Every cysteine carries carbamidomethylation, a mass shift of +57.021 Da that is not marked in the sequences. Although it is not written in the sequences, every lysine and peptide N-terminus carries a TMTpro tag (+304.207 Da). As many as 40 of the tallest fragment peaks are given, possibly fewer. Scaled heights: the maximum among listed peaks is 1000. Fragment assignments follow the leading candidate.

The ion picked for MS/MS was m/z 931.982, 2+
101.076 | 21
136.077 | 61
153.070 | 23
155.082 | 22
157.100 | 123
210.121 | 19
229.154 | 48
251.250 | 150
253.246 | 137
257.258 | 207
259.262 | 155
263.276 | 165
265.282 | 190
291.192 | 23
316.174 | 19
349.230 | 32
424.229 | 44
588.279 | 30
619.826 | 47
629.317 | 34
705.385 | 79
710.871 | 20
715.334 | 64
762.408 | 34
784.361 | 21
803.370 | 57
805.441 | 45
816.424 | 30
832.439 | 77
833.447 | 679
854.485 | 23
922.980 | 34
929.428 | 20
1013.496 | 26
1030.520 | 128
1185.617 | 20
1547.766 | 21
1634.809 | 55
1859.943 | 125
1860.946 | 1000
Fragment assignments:
  229.154 y2 +PL
  1030.520 y10
  705.385 b4
  762.408 b5 +G
  833.447 b6 +A
  1185.617 b10
  1547.766 b13 +AYQ
  1634.809 b14 +S
  1013.496 y10-NH3
  816.424 b6-NH3
  922.980 precursor-H2O^2
  136.077 immonium Y
Match: NTNAGAPPGTAYQSPL - 0.90
Calculated mass: 1861.9495 Da; Explained intensity: 30%; Bonds covered: 6 of 15; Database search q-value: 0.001; Precursor neutral mass: 1861.949 Da

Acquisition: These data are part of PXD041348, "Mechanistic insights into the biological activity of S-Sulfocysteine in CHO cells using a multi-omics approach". The material is from Cricetulus griseus. Conditions of this sample: run type: fraction series; strain: CHO-K1 GS; material: cells; extract: tryptic peptides, high pH reversed-phase fraction; fraction: fraction 2. Protease used: trypsin. Measurements were performed with timsTOF Pro as the instrument.